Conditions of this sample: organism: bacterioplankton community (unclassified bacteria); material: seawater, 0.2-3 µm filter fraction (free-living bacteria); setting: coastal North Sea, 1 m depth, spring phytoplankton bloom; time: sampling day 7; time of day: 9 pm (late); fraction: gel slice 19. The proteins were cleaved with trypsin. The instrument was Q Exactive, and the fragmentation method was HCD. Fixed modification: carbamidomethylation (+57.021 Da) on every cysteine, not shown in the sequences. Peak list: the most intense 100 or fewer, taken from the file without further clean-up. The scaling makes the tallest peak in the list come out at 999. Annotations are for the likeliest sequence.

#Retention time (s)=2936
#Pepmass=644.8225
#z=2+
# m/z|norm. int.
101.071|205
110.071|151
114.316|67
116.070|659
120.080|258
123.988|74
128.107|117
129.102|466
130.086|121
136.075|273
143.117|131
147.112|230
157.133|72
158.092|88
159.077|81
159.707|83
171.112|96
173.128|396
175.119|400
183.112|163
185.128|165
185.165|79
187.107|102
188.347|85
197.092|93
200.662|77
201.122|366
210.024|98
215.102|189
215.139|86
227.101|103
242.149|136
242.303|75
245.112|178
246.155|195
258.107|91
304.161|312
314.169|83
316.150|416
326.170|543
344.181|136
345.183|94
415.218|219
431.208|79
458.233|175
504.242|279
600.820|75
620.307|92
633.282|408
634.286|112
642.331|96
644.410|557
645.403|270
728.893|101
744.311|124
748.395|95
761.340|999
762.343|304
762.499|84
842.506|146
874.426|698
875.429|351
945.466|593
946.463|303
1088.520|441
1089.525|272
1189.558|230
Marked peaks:
175.119  y1
304.161  y2
504.242  y4
633.282  y5
761.340  y6
874.426  y7
945.466  y8
1088.520  y9
1189.558  y10
201.122  b2
344.181  b3
415.218  b4
158.092  y1-NH3
744.311  y6-NH3
183.112  b2-H2O
326.170  b3-H2O
173.128  a2
157.133  internal-AI-CO
185.128  internal-AI
187.107  internal-E(+14.02)A-CO
197.092  internal-E(+14.02)A-H2O
215.102  internal-E(+14.02)A
227.101  internal-TE(+14.02)-H2O
242.149  internal-IQ
245.112  internal-TE(+14.02)
258.107  internal-QE
316.150  internal-TE(+14.02)A
101.071  immonium Q
634.286  y5 isotope
762.343  y6 isotope
875.429  y7 isotope
946.463  y8 isotope
1089.525  y9 isotope
Proposed peptides:
1. VTE(+14.02)AIQEAEER (probable, 90%)
Mods: methylation on E3
Molecular formula: C53H89N15O22
Calculated mass: 1287.6307 Da
Precursor error: -0.2 ppm
Explained intensity: 64%
Bonds covered: 9 of 10
Neutral mass: 1287.630 Da